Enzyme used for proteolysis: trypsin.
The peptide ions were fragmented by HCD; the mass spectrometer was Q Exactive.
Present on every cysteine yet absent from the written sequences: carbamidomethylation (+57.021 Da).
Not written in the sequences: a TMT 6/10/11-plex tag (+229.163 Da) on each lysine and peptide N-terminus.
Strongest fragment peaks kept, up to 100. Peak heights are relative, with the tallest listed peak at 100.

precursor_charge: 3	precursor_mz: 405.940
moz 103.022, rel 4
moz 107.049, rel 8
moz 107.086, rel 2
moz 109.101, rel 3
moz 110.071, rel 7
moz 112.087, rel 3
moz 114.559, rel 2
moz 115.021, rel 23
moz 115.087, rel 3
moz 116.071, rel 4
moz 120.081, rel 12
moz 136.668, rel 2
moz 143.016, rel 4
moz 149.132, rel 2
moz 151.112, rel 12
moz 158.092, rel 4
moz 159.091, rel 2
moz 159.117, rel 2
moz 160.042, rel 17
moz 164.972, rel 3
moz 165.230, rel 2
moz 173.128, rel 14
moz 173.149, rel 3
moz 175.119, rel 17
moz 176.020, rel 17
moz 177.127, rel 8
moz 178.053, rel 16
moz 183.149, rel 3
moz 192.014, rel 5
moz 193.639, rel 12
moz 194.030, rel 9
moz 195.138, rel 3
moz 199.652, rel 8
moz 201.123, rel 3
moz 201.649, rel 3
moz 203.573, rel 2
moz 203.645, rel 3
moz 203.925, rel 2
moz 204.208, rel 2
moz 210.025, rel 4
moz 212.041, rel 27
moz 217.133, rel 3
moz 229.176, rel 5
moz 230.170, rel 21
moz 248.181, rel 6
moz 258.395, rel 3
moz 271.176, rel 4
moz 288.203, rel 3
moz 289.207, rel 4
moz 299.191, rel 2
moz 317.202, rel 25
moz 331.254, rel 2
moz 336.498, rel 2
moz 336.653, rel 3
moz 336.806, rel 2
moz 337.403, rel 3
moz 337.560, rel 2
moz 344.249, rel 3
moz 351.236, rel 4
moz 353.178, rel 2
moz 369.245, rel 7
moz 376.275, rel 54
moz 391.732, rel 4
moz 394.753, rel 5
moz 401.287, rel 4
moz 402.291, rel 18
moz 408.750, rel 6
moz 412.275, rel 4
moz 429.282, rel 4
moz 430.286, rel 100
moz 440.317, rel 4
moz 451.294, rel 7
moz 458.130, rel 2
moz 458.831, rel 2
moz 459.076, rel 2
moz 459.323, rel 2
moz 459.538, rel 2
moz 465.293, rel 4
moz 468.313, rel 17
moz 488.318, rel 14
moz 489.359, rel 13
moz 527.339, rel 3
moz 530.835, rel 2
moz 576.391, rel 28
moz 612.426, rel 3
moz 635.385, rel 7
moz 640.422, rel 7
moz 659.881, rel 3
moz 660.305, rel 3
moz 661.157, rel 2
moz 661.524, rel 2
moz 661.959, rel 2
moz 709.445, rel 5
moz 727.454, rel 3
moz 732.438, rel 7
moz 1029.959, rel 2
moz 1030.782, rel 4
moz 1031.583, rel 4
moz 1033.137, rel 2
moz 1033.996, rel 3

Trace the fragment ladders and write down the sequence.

The uncharged mass of the precursor at m/z 405.940 (3+) is 1214.798 Da.

y series read C-terminus first; origin at water plus a proton (19.018):
y1 376.275: +357.257 = K(+229.16)
y2 489.359: +113.084 = L/I
y3 576.391: +87.032 = S
Last y ion to MH+: 639.41 = an open gap

b ions in order from the N-terminus, measured from a proton (1.007):
b1 317.202: +316.195 = S with the terminal +229.16
b2 430.286: +113.084 = L/I
b3 527.339: +97.053 = P
b4 640.422: +113.083 = L/I
b5 727.454: +87.032 = S
From the final b ion to the full peptide (MH+, water subtracted): 470.34 = a gap that may be K(+229.16) + L/I (this step gives no order)

The match is the peptide SIPLSIK. Its calculated mass is 1214.800 Da. The ladders do not distinguish L from I.

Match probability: 99%
Explained peaks: y1 = 376.275 | y2 = 489.359 | y3 = 576.391 | b1 = 317.202 | b2 = 430.286 | b3 = 527.339 | b4 = 640.422 | b5 = 727.454 | b2-H2O = 412.275 | b5-H2O = 709.445 | a1 = 289.207 | a2 = 402.291 | a4 = 612.426 | tag ion = 230.170
Likely also present: RVPFSLLR (3+, m/z 406.26): y1 = 175.119 | y2 = 288.203 | y3 = 401.287 | y4 = 488.318 | y5 = 635.385 | y6 = 732.438